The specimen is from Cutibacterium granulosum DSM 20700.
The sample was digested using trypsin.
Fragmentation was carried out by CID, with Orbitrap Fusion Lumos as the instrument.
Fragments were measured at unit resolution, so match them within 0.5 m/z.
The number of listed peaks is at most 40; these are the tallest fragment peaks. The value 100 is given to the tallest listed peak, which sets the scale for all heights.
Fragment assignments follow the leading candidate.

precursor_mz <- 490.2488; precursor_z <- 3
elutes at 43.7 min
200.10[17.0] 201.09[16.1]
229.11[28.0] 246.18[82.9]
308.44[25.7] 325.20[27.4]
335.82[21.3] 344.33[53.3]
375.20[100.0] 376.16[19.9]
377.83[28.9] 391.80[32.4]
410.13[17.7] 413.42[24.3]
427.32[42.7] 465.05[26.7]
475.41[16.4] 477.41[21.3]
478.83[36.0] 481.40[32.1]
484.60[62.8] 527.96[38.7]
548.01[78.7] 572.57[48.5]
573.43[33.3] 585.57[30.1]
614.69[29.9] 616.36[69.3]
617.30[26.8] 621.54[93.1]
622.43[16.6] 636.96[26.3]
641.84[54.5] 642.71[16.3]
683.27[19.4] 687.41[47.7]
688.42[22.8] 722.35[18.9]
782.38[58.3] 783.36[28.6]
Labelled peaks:
246.18,y2 +AR
375.20,y3 +E
616.36,y5 +QL
687.41,y6 +A
344.33,y6(2+)
683.27,b6
782.38,b7 +V
391.80,b7(2+)
427.32,b8(2+) +A
548.01,b10(2+) +QL
229.11,b2-18 or y2-17
484.60,p-18(3+)
376.16,y3 iso1
617.30,y5 iso1
688.42,y6 iso1
783.36,b7 iso1
Likeliest peptide: MDHADLVAQLEAR (prob. 90%)
Modified residues: none | Chemical formula: C61H101N19O21S | Theoretical neutral mass: 1467.7140 Da | Error: +7.2 ppm | Backbone bonds with an ion: 5 of 12 | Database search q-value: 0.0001 | Measured neutral mass: 1467.725 Da | Order not fixed by the main ion series: M1-L6, Q9-L10, A12-R13